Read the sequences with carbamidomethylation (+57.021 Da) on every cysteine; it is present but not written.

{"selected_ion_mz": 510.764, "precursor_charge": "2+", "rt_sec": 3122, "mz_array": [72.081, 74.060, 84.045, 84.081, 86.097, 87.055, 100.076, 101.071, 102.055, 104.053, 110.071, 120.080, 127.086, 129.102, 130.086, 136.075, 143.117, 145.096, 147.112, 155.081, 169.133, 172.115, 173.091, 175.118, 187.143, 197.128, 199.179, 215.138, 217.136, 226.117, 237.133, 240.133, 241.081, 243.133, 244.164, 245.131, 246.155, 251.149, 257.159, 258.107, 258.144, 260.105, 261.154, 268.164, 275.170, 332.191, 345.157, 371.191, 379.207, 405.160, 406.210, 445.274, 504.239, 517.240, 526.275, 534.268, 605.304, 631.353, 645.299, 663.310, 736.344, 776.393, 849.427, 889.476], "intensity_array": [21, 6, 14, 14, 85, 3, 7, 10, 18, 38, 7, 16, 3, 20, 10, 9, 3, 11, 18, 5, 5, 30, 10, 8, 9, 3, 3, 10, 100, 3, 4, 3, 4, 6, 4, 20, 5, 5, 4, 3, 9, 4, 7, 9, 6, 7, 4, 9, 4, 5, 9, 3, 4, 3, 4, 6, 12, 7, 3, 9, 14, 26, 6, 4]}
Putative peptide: MILEQMQK
Confidence: high, 99%
Theoretical neutral mass: 1019.5144 Da
Explained intensity: 62%
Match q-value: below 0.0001
Source protein: Stress-induced-phosphoprotein 1 (STIP1, A0A671U2K8)
Protein's organism: Sparus aurata
Measured neutral mass: 1019.513 Da
Ion assignments: 84.05 is E-H2O immonium; 84.08 is K-NH3 immonium; 86.10 is L/I immonium; 101.07 is Q immonium; 102.06 is E immonium; 104.05 is M immonium; 129.10 is y1-H2O; 130.09 is y1-NH3; 147.11 is y1; 215.14 is int(LE-CO); 217.14 is a2; 243.13 is int(LE); 245.13 is b2; 257.16 is y2-H2O; 258.11 is int(EQ); 258.14 is y2-NH3; 260.11 is int(QM); 275.17 is y2; 371.19 is int(LEQ); 406.21 is y3; 517.24 is y4-NH3; 534.27 is y4; 645.30 is y5-H2O; 663.31 is y5; 776.39 is y6; 889.48 is y7
Probable second peptide in the scan: ATLMCLANK/2 at m/z 511.26, with 173.09 is b2; 261.15 is y2; 332.19 is y3; 445.27 is y4; 605.30 is y5; 736.34 is y6; 849.43 is y7

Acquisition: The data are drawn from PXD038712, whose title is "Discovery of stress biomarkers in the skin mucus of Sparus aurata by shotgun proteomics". Organism of origin: Sparus aurata. The sample: material: skin mucus; treatment: hypoxia. The digesting enzyme was trypsin. Acquisition was done on Q Exactive.